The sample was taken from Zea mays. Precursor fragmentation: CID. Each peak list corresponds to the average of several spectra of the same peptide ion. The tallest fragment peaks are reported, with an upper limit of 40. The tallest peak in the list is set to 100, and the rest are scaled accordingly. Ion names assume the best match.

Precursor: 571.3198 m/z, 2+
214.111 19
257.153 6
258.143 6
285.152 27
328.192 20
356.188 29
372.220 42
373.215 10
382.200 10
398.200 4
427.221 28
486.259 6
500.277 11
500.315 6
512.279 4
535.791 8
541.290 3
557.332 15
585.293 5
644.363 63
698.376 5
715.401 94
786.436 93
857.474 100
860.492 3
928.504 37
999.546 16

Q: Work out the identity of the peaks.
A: y(9) 857.474; y(7) 715.401; y(8) 786.436; y(6) 644.363; y(3) 372.220; y(10) 928.504; b(5) 356.188; b(6) 427.221; b(4) 285.152; a(5) 328.192; b(3) 214.111; y(11) 999.546; y(5) 557.332; y(11)(2+) 500.277; y(12)(2+) 535.791; y(2)-H2O 257.153; y(2)-NH3 258.143; y(4) 500.315; b(8) 585.293; y(7)-NH3 698.376

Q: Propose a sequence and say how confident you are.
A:
1) AAAAAAASGKPQK	very high, 99%

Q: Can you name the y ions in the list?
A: y3, y4, y5, y6, y7, y8, y9, y10, y11 and y12.

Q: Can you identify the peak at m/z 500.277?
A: m/z 500.277 corresponds to y(11)(2+), i.e. the last 11 residues (AAAAASGKPQK), charge 2+.

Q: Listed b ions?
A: b3, b4, b5, b6 and b8.

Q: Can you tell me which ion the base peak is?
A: It is y(9) at m/z 857.474: the last 9 residues (AAASGKPQK), charge 1+.